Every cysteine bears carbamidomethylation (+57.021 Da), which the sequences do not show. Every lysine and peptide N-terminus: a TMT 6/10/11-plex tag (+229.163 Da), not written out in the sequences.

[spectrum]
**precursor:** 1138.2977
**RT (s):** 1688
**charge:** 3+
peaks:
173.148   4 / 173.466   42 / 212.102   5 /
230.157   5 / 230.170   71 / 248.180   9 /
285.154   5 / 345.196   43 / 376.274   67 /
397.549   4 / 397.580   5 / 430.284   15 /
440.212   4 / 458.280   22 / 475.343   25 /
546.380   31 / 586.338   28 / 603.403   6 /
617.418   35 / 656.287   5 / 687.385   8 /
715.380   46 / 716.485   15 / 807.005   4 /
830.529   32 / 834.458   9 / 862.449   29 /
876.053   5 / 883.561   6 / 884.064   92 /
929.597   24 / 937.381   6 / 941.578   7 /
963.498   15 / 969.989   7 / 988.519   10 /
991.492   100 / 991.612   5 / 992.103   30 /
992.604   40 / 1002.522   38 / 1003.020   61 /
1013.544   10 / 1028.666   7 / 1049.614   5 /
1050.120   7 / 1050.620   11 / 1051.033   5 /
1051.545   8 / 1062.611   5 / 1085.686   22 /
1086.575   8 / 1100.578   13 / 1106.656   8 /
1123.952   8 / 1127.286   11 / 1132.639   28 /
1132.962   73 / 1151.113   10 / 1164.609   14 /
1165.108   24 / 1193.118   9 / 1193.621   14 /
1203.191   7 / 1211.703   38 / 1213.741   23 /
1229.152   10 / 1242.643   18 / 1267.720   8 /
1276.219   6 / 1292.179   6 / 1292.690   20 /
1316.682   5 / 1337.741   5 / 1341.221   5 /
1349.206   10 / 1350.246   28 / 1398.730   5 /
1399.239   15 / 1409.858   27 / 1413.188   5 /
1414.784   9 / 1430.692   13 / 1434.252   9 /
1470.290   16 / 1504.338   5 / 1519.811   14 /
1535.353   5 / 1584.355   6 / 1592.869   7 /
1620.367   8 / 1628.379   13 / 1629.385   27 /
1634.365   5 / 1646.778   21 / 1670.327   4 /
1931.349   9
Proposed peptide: DIQEFEPNLDTDKPVQGVVNVAAVK
Confidence: near certain
Elemental formula: C144[13C]12H253N34[15N]3O47
Monoisotopic mass: 3411.8858 Da
Precursor error: -4.3 ppm
Species: Chaetomium thermophilum
Observed mass: 3411.871 Da
Peak labels:
- 376.274: y1+
- 475.343: y2+
- 546.380: y3+
- 617.418: y4+
- 716.485: y5+
- 830.529: y6+
- 929.597: y7+
- 1028.666: y8+
- 1085.686: y9+
- 1213.741: y10+
- 1409.858: y12+
- 884.064: y13++
- 941.578: y14++
- 992.103: y15++
- 1049.614: y16++
- 1211.703: y19++
- 1276.219: y20++
- 345.196: b1+
- 458.280: b2+
- 586.338: b3+
- 715.380: b4+
- 862.449: b5+
- 991.492: b6+
- 1430.692: b10+
- 1646.778: b12+
- 1002.522: b13++
- 1100.578: b15++
- 1164.609: b16++
- 1193.118: b17++
- 1242.643: b18++
- 1292.179: b19++
- 1349.206: b20++
- 1398.730: b21++
- 1434.252: b22++
- 1203.191: y19-NH3++
- 1267.720: y20-NH3++
- 430.284: a2+
- 687.385: a4+
- 834.458: a5+
- 963.498: a6+
- 212.102: internal-PN
- 285.154: internal-VQG
- 440.212: internal-PNLD
- 656.287: internal-PNLDTD
- 230.170: tag ion
- 992.604: y15++ M+1
- 1003.020: b13++ M+1
- 1050.120: y16++ M+1
- 1050.620: y16++ M+2
- 1165.108: b16++ M+1
- 1193.621: b17++ M+1
- 1399.239: b21++ M+1

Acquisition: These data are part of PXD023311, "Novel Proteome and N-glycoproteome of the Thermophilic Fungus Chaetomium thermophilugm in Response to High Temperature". The sample was taken from Thermochaetoides thermophila. Sample conditions: strain: CGMCC 3.17990; material: mycelium; medium: CCM medium; time: 3 days growth; temperature: 30, 50 and 55 °C mixed in one TMT set; fraction: 18. Peptides were produced with trypsin as the protease. Instrument: Q Exactive Plus; fragmentation: HCD.